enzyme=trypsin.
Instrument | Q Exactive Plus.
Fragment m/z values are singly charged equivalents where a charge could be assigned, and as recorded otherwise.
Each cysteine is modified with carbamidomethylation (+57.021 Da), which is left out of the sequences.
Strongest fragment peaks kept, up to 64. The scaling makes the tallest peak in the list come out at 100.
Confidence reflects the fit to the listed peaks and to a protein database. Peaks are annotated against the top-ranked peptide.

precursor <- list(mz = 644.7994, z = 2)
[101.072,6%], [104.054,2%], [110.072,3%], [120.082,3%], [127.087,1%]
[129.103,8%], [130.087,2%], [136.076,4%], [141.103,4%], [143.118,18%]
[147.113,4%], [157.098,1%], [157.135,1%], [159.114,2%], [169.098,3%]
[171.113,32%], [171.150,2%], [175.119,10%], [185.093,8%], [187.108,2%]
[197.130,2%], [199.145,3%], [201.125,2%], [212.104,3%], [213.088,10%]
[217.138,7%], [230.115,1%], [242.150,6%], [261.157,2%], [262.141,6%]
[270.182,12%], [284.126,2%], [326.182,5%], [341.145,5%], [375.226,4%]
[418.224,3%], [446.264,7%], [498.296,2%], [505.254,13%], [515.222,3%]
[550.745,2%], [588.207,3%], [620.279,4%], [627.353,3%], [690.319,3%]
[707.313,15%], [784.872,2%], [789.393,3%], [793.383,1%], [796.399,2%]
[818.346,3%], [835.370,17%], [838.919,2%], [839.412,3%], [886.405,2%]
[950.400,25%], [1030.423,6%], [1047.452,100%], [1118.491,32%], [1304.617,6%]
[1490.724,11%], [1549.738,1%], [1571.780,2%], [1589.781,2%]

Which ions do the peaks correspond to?
175.12 y1 | 418.22 y3 | 505.25 y4 | 620.28 y5 | 707.31 y6 | 835.37 y7 | 950.40 y8 | 1047.45 y9 | 1118.49 y10 | 171.11 b2 | 242.15 b3 | 818.35 y7-NH3 | 1030.42 y9-NH3 | 515.22 y9-H2O^2 | 550.75 y10-H2O^2 | 143.12 a2 | 141.10 int(AP-CO) | 169.10 int(AP) | 185.09 int(PD-CO) | 213.09 int(PD) | 284.13 int(APD) | 341.15 int(PDQ) | 101.07 imm Q

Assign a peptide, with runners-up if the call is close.
#1 AVAPDQSDSGWR - 99%

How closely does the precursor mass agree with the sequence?
Error in ppm: -0.1 (calculated m/z 644.7995).

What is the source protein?
Sugar phosphate isomerase/epimerase (HWQ14_03740, A0A7H8UAQ7), residues 201 to 212.

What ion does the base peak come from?
mz=1047.452; ion=y9; description=the last 9 residues (PDQSDSGWR), charge 1+